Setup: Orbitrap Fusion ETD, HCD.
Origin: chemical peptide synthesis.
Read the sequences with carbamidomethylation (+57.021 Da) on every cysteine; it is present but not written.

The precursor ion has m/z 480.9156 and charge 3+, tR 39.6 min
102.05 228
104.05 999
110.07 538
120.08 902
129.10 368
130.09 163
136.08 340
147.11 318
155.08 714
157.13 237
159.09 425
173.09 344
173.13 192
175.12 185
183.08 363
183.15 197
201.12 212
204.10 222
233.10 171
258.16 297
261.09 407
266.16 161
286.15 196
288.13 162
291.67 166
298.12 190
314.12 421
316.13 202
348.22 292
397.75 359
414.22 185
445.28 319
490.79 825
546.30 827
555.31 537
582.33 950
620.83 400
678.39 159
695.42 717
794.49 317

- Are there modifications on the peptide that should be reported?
  Negative.

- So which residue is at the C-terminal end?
  A, alanine.

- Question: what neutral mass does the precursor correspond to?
  From (m/z − 1.00728) × 3 we get 1439.725 Da.

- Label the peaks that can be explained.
  204.10 y_2, 445.28 y_4, 582.33 y_5, 291.67 y_5^2, 695.42 y_6, 348.22 y_6^2, 794.49 y_7, 397.75 y_7^2, 490.79 y_8^2, 555.31 y_9^2, 620.83 y_10^2, 414.22 y_10^3, 678.39 y_6-NH3, 546.30 y_9-H2O^2, 183.08 b_2-H2O, 314.12 b_3-H2O, 102.05 a_1, 173.09 a_2, 233.10 int. ME-CO, 258.16 int. WV-CO, 261.09 int. ME, 266.16 int. HK, 286.15 int. WV, 288.13 int. EW-CO, 298.12 int. EW-H2O, 316.13 int. EW, 104.05 immonium M, 110.07 immonium H, 159.09 immonium W

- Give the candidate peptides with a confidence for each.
  #1 EAMEWVIHKLNA, probability 0.99